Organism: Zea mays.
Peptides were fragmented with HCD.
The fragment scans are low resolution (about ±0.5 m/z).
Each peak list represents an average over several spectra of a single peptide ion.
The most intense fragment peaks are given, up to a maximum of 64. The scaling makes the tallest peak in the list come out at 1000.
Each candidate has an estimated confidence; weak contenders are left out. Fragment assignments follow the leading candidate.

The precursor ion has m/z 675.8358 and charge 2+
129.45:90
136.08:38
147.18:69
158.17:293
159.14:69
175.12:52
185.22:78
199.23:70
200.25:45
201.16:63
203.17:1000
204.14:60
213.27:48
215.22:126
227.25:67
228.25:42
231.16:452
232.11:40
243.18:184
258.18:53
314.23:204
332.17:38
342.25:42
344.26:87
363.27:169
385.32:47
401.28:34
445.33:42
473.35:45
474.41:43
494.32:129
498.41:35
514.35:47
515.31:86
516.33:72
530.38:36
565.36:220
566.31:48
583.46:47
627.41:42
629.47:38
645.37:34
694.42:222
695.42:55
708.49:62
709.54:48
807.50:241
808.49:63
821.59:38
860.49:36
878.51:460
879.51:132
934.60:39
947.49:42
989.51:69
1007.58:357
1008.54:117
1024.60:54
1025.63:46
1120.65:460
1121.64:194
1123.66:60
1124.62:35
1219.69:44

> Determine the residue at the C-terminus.
Lysine [K].

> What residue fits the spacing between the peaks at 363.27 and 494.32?
For a gap of 131.05, the match is methionine (M), with residue mass 131.04.

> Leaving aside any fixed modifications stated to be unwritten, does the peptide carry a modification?
No modification to report.

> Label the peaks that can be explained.
147.18: y1, 203.17: a2, 213.27: b2-H2O, 231.16: b2, 258.18: y2-H2O, 344.26: b3, 363.27: y3, 445.33: a4, 473.35: b4, 494.32: y4, 565.36: y5, 566.31: y5 13C, 629.47: a6, 694.42: y6, 695.42: y6 13C, 807.50: y7, 808.49: y7 13C, 860.49: y8-H2O, 878.51: y8, 879.51: y8 13C, 989.51: y9-H2O, 1007.58: y9, 1008.54: y9 13C, 1120.65: y10, 1121.64: y10 13C, 1219.69: y11

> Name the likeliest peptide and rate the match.
MVLEALEAMSEK
Confidence: 99%
Competing matches: none

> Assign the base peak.
m/z 203.17 represents a2, namely the first 2 residues (MV), charge 1+, minus CO.

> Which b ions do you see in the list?
b2, b3 and b4.

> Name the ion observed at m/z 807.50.
Assignment for m/z 807.50: y7, i.e. the last 7 residues (LEAMSEK), charge 1+.